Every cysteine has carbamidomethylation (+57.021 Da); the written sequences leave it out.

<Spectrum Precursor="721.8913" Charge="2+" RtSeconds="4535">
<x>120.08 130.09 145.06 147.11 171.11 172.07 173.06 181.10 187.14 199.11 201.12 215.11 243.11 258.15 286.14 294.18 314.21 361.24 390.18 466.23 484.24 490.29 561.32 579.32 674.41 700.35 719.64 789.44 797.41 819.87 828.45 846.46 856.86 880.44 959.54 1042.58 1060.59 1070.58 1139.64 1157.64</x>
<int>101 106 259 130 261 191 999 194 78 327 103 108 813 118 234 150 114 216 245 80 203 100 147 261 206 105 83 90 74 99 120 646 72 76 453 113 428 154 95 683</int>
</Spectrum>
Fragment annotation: y1-17 130.09 | a1 145.06 | y1 147.11 | int. LG 171.11 | b1 173.06 | int. PT-18 181.10 | int. PT 199.11 | a2 258.15 | b2 286.14 | y3 361.24 | b4-18 466.23 | b4 484.24 | y4 490.29 | y5 561.32 | y11^2 579.32 | y6 674.41 | y7 789.44 | y8-18 828.45 | y8 846.46 | y9 959.54 | y10-18 1042.58 | y10 1060.59 | y11 1157.64
Peptide call: [Carbamyl]-EIPTLGDLAETLK (99%)
Modified residues: carbamylation on the N-terminus
Molecular formula: C63H107N15O23
Bonds covered: 11 of 12
From protein: Pyrin and HIN domain-containing protein 1 (PYHIN1, Q6K0P9)
Residues: 71-83
Organism: Homo sapiens
Precursor neutral mass: 1441.768 Da

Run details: Sample organism: Homo sapiens. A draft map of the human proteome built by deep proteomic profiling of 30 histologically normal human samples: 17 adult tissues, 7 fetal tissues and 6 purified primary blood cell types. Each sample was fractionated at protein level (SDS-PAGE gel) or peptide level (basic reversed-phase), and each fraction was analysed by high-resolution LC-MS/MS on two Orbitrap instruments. Sample conditions: clinical group: histologically normal; time: adult; material: CD4+ T cells; extract: basic reversed-phase peptide fractionation; method: basic reversed-phase fractionation, LTQ Orbitrap Elite; fraction: 22. Proteolytic enzyme: trypsin. Note that fragmentation was by HCD.